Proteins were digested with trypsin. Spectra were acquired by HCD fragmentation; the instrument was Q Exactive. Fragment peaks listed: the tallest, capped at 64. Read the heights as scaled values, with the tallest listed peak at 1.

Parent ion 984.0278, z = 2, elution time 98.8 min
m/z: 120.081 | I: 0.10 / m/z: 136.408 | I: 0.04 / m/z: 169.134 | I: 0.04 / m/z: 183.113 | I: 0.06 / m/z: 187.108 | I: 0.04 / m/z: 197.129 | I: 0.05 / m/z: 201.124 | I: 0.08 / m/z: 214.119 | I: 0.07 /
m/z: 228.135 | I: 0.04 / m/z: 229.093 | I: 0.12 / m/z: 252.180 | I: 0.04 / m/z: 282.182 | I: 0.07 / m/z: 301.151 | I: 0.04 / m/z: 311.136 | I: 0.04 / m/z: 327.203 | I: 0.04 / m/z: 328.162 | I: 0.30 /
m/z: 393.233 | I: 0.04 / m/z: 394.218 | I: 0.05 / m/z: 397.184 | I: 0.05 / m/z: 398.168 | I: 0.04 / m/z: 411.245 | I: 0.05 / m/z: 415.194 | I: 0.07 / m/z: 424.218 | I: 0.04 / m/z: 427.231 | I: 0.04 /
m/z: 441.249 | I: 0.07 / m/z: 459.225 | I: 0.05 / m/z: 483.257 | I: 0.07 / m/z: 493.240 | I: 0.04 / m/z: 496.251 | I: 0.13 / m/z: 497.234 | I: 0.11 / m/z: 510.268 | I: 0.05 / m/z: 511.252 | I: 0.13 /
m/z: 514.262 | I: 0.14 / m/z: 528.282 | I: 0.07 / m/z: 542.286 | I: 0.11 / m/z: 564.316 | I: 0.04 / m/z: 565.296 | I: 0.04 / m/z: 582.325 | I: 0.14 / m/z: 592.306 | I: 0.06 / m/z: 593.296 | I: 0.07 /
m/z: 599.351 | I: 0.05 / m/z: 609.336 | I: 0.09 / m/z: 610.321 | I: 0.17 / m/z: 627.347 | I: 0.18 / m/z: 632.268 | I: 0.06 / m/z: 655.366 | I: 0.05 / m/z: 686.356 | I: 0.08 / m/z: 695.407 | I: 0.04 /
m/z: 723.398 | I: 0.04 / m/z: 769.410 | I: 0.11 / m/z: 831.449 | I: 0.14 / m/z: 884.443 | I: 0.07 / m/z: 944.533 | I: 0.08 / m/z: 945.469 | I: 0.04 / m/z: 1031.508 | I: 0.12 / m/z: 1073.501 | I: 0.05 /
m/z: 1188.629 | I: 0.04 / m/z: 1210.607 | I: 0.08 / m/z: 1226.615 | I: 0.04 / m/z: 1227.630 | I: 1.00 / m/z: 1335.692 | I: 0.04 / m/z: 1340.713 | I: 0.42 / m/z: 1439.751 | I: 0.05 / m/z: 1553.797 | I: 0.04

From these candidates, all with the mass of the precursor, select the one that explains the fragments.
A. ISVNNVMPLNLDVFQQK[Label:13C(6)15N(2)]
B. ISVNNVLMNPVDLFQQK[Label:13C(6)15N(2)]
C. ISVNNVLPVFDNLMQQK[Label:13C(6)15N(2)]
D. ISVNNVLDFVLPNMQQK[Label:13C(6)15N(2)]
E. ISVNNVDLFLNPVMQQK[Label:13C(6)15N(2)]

C fits best. How many b and y ions does each candidate match? 6 for A, 7 for B, 11 for C, 8 for D and 7 for E.

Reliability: 0.99
Explained peaks: 120.081 -> F immonium | 169.134 -> int PV-CO | 183.113 -> b2-H2O | 187.108 -> int SV | 197.129 -> int PV | 201.124 -> b2 | 214.119 -> int VN | 228.135 -> int NL | 229.093 -> int NN | 282.182 -> b3-H2O | 301.151 -> int SVN | 327.203 -> int NVL | 328.162 -> int VNN | 393.233 -> y3-H2O | 394.218 -> y3-NH3 | 411.245 -> y3 | 415.194 -> int SVNN | 427.231 -> int VNNV | 441.249 -> int NNVL | 459.225 -> int PVFD | 510.268 -> b5-H2O | 511.252 -> b5-NH3 | 528.282 -> b5 | 542.286 -> y4 | 599.351 -> a6 | 609.336 -> b6-H2O | 610.321 -> b6-NH3 | 627.347 -> b6 | 655.366 -> y5 | 686.356 -> int PVFDNL | 723.398 -> b7-NH3 | 769.410 -> y6 | 884.443 -> y7 | 1031.508 -> y8 | 1210.607 -> y10-NH3 | 1227.630 -> y10 | 1340.713 -> y11